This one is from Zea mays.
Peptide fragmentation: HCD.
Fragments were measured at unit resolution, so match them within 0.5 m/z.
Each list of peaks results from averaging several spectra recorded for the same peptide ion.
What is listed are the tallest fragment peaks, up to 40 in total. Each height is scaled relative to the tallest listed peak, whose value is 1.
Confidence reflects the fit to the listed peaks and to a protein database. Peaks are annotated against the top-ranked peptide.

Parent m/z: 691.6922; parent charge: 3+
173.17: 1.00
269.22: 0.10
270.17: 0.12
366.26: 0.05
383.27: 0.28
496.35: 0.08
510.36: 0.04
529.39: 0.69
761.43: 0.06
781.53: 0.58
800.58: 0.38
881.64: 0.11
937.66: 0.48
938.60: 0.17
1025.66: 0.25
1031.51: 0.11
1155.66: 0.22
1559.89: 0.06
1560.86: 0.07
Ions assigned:
173.17 a2
529.39 y5
937.66 y9
800.58 y8
383.27 b4-H2O
1155.66 y11
938.60 y9 isotope
1031.51 b9-H2O
496.35 b5-H2O
1560.86 y14 isotope
1559.89 y14
Peptide: SLISLPC[+57.0215]FMSHASIPASVR
Match probability: 90%
Also possible: -
Mods: carbamidomethylation on C7
Chemical formula: C91H149N25O26S2
Intensity explained: 73%
Bond coverage: 5 of 18
Order not shown by the fragments: S1-L5, P6-F8, M9-S10, A12-I14, P15-R19